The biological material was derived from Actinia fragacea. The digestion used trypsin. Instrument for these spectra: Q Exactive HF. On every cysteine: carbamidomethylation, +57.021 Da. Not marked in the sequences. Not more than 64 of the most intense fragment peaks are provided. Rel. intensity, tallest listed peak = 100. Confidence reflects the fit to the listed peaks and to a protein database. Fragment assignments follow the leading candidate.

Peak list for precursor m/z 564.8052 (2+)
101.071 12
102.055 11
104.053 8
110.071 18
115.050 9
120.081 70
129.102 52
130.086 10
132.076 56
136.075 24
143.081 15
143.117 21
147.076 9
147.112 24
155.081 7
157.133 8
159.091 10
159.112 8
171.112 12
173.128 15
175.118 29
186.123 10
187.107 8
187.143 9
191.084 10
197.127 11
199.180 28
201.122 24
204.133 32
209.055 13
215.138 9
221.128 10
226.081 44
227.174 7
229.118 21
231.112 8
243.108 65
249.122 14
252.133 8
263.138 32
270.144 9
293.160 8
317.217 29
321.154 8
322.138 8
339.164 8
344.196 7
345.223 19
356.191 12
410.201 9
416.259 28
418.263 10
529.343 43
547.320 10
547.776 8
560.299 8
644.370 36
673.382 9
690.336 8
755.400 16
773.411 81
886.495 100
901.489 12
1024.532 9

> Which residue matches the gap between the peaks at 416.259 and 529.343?
They sit 113.084 apart, and that matches leucine or isoleucine (L/I) (residue mass 113.084).

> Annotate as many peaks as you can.
175.118 = y1 +R, 345.223 = y3 +GL, 416.259 = y4 +A, 529.343 = y5 +L, 644.370 = y6 +D, 773.411 = y7 +E, 886.495 = y8 +L, 243.108 = b2 +NQ, 356.191 = b3 +L, 755.400 = y7-18, 226.081 = b2-17, 339.164 = b3-17, 101.071 = immonium Q, 102.055 = immonium E

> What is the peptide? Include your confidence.
NQLEDLAGLR
Conf.: confident

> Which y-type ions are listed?
y1, y3, y4, y5, y6, y7 and y8.

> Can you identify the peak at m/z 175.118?
The ion at m/z 175.118 is y1, corresponding to the last residue (R), charge 1+.

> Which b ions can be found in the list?
b2 and b3.